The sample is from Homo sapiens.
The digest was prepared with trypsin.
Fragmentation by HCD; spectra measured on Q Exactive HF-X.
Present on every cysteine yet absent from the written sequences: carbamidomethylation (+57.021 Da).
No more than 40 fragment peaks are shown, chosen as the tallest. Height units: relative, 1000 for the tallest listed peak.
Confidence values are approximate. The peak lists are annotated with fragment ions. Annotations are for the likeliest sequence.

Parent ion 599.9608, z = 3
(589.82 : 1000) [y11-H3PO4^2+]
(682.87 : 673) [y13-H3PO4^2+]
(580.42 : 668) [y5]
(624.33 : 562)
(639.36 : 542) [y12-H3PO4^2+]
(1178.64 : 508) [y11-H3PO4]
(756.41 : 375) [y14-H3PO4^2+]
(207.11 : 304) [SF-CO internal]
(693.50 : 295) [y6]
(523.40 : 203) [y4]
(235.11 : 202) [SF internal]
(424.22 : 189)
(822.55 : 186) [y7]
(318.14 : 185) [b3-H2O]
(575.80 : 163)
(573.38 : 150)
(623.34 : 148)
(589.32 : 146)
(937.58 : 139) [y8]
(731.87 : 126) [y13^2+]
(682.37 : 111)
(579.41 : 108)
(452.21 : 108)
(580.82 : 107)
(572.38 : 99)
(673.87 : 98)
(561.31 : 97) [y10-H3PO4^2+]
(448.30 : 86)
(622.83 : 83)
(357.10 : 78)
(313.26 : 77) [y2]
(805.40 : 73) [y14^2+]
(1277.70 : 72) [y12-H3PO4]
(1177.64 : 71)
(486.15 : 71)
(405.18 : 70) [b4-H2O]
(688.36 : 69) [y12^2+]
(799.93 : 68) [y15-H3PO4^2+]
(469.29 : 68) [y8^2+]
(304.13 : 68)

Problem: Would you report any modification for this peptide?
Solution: Yes, this peptide carries phosphorylation on S7, a heavy SILAC label on R15 and a SILAC label on K16.

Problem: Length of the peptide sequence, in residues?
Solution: Its length is 16 residues.

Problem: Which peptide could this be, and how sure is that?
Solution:
- TSFSVGS(ph)DDELGPIR(+6)K(+4), 99%

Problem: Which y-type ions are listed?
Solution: y2, y4, y5, y6, y7, y8, y12, y13 and y14.

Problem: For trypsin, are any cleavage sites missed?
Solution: The peptide contains none.